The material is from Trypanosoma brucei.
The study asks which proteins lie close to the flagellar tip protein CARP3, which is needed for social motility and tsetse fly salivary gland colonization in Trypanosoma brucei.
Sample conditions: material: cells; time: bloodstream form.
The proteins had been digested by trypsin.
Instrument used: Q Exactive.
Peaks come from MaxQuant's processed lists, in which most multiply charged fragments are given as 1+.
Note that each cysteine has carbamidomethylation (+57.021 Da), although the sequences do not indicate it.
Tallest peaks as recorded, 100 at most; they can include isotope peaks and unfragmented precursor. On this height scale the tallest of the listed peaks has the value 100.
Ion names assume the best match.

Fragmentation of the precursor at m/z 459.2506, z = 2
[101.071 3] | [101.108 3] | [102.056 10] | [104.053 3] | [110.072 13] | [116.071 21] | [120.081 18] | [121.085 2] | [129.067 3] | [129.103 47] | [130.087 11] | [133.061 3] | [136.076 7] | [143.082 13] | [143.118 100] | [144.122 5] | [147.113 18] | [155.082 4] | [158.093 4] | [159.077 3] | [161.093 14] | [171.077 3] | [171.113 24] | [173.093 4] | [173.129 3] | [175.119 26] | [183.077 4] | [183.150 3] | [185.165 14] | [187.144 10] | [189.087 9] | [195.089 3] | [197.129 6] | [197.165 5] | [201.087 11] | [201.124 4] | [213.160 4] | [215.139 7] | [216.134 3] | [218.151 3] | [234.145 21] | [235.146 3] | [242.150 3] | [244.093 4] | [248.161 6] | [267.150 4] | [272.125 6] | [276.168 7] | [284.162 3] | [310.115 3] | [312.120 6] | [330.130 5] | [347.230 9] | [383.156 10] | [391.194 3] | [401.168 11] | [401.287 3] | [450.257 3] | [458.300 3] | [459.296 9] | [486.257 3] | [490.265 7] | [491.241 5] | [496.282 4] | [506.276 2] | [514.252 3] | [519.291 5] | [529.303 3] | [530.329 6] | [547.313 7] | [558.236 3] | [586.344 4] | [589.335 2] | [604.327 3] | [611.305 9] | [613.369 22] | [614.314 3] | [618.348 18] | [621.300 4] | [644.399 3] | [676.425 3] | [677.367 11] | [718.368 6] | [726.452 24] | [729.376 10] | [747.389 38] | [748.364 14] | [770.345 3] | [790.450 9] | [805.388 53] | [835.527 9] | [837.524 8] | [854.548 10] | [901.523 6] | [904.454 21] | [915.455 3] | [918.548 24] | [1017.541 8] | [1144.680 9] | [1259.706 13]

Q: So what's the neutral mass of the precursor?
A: Taking the proton mass 1.00728 off the m/z and then multiplying by 2 gives 916.487 Da.

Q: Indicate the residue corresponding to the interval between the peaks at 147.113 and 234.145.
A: gap=87.032; residue=serine (S); residue mass=87.032

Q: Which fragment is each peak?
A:
147.11 → y1 +K
234.15 → y2 +S
347.23 → y3 +I
547.31 → y5 +EA
618.35 → y6 +A
747.39 → y7 +E
171.11 → b2 +GI
129.10 → y1-18
130.09 → y1-17
216.13 → y2-18
201.12 → y4-17^2
529.30 → y5-18
729.38 → y7-18
143.12 → a2
272.13 → internal AEA
312.12 → internal EAE-18
330.13 → internal EAE
401.17 → internal EAEA
101.11 → immonium K
102.06 → immonium E
144.12 → a2+i
235.15 → y2+i

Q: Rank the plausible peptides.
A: {"GIEAEAISK": 0.99}

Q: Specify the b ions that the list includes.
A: b2.

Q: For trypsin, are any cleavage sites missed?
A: No.

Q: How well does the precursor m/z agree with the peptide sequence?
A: A theoretical m/z of 459.2506 puts the error at +0.1 ppm.

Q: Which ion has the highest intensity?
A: The ion a2 gives the peak at m/z 143.118; it corresponds to the first 2 residues (GI), charge 1+, minus CO.